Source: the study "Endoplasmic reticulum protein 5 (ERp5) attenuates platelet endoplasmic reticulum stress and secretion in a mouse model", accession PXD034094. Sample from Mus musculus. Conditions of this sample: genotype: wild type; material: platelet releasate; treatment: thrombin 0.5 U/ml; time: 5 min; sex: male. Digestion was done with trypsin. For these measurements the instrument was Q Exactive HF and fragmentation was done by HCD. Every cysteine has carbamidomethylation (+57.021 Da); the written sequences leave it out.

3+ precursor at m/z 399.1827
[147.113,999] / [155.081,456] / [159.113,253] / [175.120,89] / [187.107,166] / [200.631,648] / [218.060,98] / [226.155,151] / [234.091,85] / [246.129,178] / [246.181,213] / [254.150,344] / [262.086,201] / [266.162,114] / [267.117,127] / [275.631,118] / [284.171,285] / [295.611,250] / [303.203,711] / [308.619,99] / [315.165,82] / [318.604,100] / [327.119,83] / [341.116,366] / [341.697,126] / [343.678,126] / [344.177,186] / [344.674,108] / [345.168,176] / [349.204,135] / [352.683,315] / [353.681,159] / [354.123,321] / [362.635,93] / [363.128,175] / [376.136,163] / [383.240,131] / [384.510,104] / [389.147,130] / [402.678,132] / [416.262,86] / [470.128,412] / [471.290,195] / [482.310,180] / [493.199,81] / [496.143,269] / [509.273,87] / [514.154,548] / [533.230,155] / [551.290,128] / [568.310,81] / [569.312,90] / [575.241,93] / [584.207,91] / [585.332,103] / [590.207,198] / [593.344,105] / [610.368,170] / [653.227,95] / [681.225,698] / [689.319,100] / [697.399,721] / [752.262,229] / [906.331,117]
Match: TCLDPNAPGVK and an aluminium ion in place of three protons (+23.958 Da), position not fixed by the fragments
Assignment confidence: strong
Other possibilities: none found
Protein match: Chemokine subfamily B Cys-X-Cys (Ppbp, Q9EQI5)
Taxon: Mus musculus
Neutral mass: 1194.526 Da
Ions assigned: y1 147.11 | y2 246.18 | y3 303.20 | y4^2+ 200.63 | y5 471.29 | y6 585.33 | y7^2+ 341.70 | b2 262.09 | b4 514.15 | y6-NH3 568.31 | y8-NH3^2+ 402.68 | b4-H2O 496.14 | a2 234.09 | internal-PGV 254.15